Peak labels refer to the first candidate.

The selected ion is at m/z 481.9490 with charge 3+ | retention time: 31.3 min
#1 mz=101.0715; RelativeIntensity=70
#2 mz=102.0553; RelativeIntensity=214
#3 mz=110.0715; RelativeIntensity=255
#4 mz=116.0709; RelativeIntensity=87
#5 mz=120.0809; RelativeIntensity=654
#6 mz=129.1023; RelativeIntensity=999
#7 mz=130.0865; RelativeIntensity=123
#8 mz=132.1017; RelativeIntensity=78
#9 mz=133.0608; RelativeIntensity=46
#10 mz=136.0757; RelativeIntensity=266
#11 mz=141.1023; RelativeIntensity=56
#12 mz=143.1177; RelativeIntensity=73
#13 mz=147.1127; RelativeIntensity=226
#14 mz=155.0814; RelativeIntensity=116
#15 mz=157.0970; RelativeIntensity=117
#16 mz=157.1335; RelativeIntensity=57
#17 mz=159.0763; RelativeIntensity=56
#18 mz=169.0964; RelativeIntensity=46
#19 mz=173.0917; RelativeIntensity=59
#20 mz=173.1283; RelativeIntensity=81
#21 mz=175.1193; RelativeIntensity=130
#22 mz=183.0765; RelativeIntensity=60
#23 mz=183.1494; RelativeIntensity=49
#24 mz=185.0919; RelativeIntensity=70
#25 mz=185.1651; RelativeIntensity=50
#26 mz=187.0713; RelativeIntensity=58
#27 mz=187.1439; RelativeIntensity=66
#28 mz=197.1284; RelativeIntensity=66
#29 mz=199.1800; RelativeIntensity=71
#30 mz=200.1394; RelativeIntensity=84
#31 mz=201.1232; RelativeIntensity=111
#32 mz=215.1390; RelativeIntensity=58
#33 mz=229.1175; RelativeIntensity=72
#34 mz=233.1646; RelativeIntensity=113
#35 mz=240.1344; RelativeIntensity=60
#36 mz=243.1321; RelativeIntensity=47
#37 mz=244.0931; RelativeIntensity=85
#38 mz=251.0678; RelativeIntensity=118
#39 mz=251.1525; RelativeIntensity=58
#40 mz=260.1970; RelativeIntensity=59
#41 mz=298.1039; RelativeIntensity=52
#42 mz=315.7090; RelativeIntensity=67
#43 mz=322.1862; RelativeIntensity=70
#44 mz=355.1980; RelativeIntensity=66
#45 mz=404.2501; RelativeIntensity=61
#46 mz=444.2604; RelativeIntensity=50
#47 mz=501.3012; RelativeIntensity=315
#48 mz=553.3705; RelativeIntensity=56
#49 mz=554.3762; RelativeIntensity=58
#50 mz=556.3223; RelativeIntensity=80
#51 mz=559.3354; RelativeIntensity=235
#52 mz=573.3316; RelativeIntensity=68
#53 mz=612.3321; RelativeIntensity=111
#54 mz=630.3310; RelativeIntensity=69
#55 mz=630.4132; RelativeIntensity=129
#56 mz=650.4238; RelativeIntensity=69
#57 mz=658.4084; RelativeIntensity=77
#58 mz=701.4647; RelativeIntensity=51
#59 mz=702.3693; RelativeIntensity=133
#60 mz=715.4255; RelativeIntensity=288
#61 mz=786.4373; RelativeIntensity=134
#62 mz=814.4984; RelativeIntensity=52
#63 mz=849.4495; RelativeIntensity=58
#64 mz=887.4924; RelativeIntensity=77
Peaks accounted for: 147.1127 y1; 260.1970 y2; 404.2501 y4; 501.3012 y5; 251.1525 y5++; 786.4373 y8; 559.3354 b5; 658.4084 b6; 715.4255 b7; 814.4984 b8; 129.1023 y1-H2O; 130.0865 y1-NH3; 612.3321 y6-H2O; 120.0809 b2-NH3++; 630.4132 a6; 355.1980 int. PSGL; 102.0553 imm(E)
Rank 1: VRVFGVGVEPSGLK 0.99
Theoretical neutral mass: 1442.8245 Da
Precursor error: +0.4 ppm
Share of listed intensity explained: 50%
Backbone bonds with an ion: 8 of 13
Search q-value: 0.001

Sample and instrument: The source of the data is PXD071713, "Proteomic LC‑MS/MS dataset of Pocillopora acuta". The sample was sourced from Pocillopora acuta. Sample conditions: material: whole larvae (pool of 10); time: planula larva. enzyme=trypsin. Mass spectrometer Q Exactive HF, fragmentation HCD.